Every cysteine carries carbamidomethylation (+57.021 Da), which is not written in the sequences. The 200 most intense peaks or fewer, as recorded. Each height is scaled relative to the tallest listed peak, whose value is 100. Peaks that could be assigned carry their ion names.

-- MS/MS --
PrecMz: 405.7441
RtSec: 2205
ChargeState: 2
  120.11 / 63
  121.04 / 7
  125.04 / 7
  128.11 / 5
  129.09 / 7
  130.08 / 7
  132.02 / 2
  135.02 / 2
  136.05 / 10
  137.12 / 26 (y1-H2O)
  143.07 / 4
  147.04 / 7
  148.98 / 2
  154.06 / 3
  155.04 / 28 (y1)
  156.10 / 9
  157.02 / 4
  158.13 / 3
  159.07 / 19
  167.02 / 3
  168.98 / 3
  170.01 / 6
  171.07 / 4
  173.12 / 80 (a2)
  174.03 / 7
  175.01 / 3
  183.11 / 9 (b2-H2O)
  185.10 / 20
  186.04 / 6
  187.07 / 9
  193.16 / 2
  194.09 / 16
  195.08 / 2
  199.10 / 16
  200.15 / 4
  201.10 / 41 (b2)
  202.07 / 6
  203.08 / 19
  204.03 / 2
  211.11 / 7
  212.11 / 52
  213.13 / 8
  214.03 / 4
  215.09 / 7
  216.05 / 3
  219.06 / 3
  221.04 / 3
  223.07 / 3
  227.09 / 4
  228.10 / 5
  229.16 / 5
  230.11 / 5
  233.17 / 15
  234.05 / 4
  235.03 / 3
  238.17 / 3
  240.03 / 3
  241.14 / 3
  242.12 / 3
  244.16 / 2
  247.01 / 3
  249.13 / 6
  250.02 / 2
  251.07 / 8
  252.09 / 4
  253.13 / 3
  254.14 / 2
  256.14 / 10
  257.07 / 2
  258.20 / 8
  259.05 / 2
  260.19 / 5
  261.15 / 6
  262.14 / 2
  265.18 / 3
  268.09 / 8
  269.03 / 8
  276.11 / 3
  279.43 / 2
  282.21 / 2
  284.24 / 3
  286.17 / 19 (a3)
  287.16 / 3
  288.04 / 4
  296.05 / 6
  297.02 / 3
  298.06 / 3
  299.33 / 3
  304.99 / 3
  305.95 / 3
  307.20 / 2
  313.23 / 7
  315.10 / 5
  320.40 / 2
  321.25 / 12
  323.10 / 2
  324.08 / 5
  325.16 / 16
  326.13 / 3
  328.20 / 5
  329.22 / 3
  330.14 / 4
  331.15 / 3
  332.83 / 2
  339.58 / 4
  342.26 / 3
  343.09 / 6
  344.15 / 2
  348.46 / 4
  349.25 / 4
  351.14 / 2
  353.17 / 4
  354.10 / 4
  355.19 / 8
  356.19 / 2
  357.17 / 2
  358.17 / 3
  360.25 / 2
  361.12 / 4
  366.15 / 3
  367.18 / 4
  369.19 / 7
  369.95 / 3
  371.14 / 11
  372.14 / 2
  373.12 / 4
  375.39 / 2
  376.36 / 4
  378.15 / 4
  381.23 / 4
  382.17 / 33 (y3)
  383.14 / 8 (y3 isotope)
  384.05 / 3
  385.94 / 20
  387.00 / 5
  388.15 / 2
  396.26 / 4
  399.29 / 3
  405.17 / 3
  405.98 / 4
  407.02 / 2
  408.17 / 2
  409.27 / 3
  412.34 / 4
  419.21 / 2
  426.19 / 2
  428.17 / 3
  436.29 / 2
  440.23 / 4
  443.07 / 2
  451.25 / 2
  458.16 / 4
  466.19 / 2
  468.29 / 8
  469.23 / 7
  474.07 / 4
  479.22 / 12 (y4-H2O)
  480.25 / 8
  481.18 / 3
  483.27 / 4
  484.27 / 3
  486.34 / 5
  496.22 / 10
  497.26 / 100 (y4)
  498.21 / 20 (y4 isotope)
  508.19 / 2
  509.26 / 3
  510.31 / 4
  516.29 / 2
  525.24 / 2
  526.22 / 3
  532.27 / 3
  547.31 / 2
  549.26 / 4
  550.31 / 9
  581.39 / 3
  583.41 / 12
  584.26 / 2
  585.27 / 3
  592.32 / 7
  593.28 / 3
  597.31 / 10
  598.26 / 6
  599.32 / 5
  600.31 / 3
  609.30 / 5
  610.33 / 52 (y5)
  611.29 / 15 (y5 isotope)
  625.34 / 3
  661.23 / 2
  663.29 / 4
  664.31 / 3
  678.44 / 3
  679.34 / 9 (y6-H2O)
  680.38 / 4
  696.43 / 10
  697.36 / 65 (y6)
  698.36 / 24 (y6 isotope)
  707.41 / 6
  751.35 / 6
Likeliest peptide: LSLDNIK[+8.0142], very high, 99%
Molecular formula: C29[13C]6H63N7[15N]2O12; Calculated monoisotopic mass: 809.4738 Da; Explained intensity: 35%; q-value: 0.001; Protein match: Pre-mRNA-processing ATP-dependent RNA helicase PRP5 (PRP5, P21372); Protein positions: 238-244; Protein's organism: Saccharomyces cerevisiae; Residues the ladder does not order: N5-I6

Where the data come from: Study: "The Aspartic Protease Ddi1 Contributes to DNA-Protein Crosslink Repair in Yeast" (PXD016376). Sample source (organism): Saccharomyces cerevisiae. The sample: material: chromatin fraction. Proteolytic enzyme: trypsin. Note that the data were acquired on Orbitrap Fusion with HCD fragmentation. Fragments were measured at unit resolution, so match them within 0.5 m/z.